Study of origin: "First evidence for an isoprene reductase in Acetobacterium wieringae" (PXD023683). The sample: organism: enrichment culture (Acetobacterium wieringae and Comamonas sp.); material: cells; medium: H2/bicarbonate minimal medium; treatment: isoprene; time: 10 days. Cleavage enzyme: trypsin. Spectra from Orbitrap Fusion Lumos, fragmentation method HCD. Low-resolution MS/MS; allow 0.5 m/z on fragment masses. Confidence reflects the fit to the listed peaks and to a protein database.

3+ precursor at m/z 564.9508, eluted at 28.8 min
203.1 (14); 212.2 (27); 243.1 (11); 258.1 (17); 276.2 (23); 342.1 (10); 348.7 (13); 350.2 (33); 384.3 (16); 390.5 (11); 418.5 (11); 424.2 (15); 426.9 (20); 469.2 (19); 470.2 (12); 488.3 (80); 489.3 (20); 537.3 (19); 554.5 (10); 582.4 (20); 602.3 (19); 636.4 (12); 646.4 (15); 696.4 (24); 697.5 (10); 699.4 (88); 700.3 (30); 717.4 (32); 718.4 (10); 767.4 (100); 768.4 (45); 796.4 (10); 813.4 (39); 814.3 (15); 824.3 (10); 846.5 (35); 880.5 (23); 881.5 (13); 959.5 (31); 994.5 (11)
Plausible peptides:
1) MVTHINALNPNPDEK, confident, 99%
Modifications: none
Molecular formula: C72H117N21O24S
Theoretical neutral mass: 1691.8301 Da
Share of listed intensity explained: 72%
Backbone bonds with an ion: 9 of 14
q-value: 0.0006
Neutral mass: 1691.831 Da
Annotated peaks:
  203.1 a2
  258.1 y2-18
  276.2 y2
  348.7 b6^2
  350.2 y6^2
  384.3 b7^2
  469.2 b4
  488.3 y4
  489.3 y4 isotope
  537.3 b10-18^2
  582.4 b5
  602.3 y5
  696.4 b6
  697.5 b6 isotope
  699.4 y6
  700.3 y6 isotope
  767.4 b7
  768.4 b7 isotope
  796.4 y7-17
  813.4 y7
  814.3 y7 isotope
  880.5 b8
  881.5 b8 isotope
  994.5 b9